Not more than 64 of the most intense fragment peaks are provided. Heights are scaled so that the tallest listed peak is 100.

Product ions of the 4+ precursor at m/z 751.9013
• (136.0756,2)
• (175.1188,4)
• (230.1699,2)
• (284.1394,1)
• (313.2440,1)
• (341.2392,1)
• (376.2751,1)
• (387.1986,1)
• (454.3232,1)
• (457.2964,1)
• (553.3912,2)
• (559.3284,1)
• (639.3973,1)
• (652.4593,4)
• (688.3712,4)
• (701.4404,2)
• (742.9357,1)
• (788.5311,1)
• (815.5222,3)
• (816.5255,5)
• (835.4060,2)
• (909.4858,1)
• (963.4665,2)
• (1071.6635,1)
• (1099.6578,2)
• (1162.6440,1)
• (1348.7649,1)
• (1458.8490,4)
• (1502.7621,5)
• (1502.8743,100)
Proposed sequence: [TMT6plex]-TDLEM[Oxidation]QIESLNEELAYM[Oxidation]K[TMT6plex]K[TMT6plex] (highly likely)
PTMs: a TMT 6/10/11-plex tag on the N-terminus, oxidation on M5, oxidation on M17, a TMT 6/10/11-plex tag on K18 and a TMT 6/10/11-plex tag on K19; Chemical formula: C122[13C]12H221N26[15N]3O43S2; Mass error: +0.3 ppm; Residues whose order the peaks leave open: T1-L3, I7-K18
Annotated peaks: {"y1": 376.28, "b3": 559.33, "b4": 688.37, "b5": 835.41, "b6": 963.47, "immonium Y": 136.08, "tag ion": 230.17}

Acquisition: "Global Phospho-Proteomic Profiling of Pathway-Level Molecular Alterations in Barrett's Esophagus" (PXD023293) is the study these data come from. Organism of origin: Homo sapiens. Enzyme: trypsin. Recorded on Q Exactive HF-X. Charge deconvolution was applied to those fragments whose charge was readable.